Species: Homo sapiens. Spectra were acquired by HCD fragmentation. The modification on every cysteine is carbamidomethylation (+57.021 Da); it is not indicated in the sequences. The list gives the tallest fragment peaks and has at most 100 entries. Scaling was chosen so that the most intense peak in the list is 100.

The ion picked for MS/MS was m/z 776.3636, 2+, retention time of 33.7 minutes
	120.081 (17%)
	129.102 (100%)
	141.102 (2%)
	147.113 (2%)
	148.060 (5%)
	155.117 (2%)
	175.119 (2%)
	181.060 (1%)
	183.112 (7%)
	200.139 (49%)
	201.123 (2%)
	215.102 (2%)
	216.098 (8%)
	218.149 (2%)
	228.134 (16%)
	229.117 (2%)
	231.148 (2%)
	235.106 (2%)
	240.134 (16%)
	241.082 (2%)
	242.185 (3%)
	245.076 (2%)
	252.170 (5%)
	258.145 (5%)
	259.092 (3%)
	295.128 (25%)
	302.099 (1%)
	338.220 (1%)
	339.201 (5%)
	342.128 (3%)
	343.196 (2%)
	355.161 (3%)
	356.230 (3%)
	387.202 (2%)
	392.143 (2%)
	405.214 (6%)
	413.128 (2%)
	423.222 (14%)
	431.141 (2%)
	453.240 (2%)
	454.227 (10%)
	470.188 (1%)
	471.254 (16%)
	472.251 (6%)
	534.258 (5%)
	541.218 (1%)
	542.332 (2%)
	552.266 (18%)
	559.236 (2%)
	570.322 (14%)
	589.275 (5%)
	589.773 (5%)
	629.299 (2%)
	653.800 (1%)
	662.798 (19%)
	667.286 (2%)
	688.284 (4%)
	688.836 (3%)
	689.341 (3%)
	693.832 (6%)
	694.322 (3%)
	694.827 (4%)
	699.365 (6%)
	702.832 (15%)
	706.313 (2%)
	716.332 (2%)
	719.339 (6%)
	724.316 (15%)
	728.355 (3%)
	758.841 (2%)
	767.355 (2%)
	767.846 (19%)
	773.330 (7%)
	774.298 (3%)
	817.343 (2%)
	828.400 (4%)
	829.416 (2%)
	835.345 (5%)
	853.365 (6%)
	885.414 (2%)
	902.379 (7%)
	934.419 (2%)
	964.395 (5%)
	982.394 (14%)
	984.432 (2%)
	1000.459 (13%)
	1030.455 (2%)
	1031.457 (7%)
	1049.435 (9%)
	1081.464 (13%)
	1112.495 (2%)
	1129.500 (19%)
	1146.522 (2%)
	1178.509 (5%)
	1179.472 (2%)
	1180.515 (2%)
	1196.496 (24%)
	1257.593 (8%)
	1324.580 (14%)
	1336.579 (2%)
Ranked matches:
  NLKDVEEGDEKFE, confident
PTMs: none
Calculated monoisotopic mass: 1550.7100 Da
Error: +1.7 ppm
Protein: Ribosome maturation protein SBDS (SBDS, Q9Y3A5)
Protein positions: 238-250
Species: Homo sapiens
Neutral mass: 1550.713 Da
Order not fixed by the main ion series: none
Interpreted peaks: 120.081 imm. F | 148.060 y1 | 200.139 a2 | 201.123 internal VE-28 | 215.102 internal DV | 228.134 b2 | 229.117 internal VE | 240.134 internal EK-18 | 241.082 internal EE-18 | 242.185 internal LK | 245.076 internal DE | 258.145 internal EK | 259.092 internal EE | 295.128 y2 | 302.099 internal EGD | 338.220 b3-18 | 339.201 b3-17 | 343.196 internal KDV | 356.230 b3 | 405.214 y3-18 | 423.222 y3 | 431.141 internal EEGD | 453.240 b4-18 | 454.227 b4-17 | 471.254 b4 | 534.258 y4-18 | 542.332 a5 | 552.266 y4 | 570.322 b5 | 629.299 b11^2 | 653.800 y11-18^2 | 662.798 y11^2 | 667.286 y5 | 693.832 b12-18^2 | 694.322 b12-17^2 | 694.827 b12-17^2 M+1 | 699.365 b6 | 702.832 b12^2 | 706.313 y6-18 | 719.339 y12^2 | 724.316 y6 | 767.355 precursor-18^2 | 767.846 precursor-17^2 | 828.400 b7 | 835.345 y7-18 | 853.365 y7 | 964.395 y8-18 | 982.394 y8 | 1000.459 b9 | 1081.464 y9 | 1129.500 b10 | 1179.472 y10-17 | 1196.496 y10 | 1257.593 b11 | 1324.580 y11